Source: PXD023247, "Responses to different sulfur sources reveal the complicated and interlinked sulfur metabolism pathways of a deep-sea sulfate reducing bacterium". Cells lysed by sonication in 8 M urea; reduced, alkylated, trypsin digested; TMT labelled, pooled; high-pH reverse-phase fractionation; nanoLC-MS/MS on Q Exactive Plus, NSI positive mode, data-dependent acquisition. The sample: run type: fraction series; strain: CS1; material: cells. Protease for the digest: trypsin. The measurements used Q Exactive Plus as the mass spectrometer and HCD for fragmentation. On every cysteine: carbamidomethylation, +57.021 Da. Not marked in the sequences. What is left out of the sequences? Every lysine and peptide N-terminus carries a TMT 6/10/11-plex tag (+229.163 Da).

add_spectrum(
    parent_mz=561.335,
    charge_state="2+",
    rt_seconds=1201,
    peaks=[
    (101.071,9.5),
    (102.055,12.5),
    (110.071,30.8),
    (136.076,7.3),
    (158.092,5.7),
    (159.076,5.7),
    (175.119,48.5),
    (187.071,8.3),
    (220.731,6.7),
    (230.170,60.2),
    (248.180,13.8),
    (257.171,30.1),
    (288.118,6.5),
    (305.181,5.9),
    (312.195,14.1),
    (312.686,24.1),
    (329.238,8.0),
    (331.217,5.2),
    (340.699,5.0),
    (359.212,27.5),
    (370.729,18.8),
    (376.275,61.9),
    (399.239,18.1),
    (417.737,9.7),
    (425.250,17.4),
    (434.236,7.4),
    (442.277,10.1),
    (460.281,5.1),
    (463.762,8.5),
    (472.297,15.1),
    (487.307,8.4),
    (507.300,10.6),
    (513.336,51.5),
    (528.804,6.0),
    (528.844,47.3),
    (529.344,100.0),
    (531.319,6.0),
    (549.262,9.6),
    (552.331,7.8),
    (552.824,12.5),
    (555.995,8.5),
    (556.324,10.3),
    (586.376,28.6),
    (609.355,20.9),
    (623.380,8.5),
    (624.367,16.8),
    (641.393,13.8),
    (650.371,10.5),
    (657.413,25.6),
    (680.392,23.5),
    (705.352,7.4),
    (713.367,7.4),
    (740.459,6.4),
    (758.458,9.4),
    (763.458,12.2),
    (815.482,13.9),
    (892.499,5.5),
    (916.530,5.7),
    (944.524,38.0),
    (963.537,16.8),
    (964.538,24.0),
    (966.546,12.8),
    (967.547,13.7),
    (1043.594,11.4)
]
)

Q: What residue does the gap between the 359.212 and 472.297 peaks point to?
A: The residue matching the gap of 113.085 is leucine or isoleucine (L/I), residue mass 113.084.

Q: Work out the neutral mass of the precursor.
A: The value is 1120.655 Da, the product of (m/z − 1.00728) and 2.

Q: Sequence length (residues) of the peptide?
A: Residues: 8.

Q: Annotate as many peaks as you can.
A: 175.119 -> y1 +R; 442.277 -> y4 +PGL; 650.371 -> y6 +HA; 763.458 -> y7 +L; 359.212 -> b1 +E; 472.297 -> b2 +L; 609.355 -> b3 +H; 680.392 -> b4 +A; 340.699 -> b4^2; 417.737 -> b6^2 +PG; 158.092 -> y1-NH3; 425.250 -> y4-NH3; 331.217 -> a1; 552.331 -> prec-H2O^2; 552.824 -> prec-NH3^2; 102.055 -> imm(E); 110.071 -> imm(H); 230.170 -> cleaved tag

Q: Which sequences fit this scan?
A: ELHAPGLR
Confidence in the match: 99%

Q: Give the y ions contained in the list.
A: y1, y4, y6 and y7.

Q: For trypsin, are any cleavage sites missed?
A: No missed cleavages.

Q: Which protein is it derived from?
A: asparagine synthase (glutamine-hydrolyzing) (E8L03_19605, A0ABX6NJZ8), residues 493 to 500; the same sequence is also encoded elsewhere (other genes: 1).

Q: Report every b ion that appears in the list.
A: b1, b2, b3, b4 and b6.